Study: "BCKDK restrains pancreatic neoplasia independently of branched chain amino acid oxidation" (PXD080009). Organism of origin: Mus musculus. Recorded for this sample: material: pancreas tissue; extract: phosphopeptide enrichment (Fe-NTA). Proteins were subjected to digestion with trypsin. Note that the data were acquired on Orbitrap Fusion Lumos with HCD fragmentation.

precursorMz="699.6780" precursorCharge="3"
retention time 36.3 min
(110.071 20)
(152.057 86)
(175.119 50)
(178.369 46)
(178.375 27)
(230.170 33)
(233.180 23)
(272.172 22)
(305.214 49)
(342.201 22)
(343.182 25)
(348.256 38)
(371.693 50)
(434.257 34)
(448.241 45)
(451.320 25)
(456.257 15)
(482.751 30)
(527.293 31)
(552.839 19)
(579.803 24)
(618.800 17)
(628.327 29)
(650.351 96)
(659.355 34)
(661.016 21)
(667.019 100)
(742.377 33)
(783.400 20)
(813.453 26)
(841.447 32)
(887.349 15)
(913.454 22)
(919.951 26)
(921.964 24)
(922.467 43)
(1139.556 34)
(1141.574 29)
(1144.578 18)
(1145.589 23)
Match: [TMTpro]-EHNGVPPS[Phospho]PDRAPPSR
Match confidence: 99%
Molecular formula: C80[13C]7H139N26[15N]2O30P; Precursor mass error: -0.2 ppm; Intensity explained: 45%; Cleavages seen: 9 of 15; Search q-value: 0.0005; Protein's organism: Mus musculus; Observed mass: 2096.012 Da; Order not shown by the fragments: H2-N3, P6-S8, P9-D10, P13-S15
Peak labels:
175.12  y1
456.26  y4
527.29  y5
342.20  y6^2
448.24  y8^2
434.26  b1
343.18  b3^2
742.38  b4
371.69  b4^2
841.45  b5
482.75  y9-H3PO4^2
579.80  y11-H3PO4^2
783.40  y15-H3PO4^2
813.45  a5
667.02  prec-H3PO4^3
110.07  H immonium
305.21  cleaved tag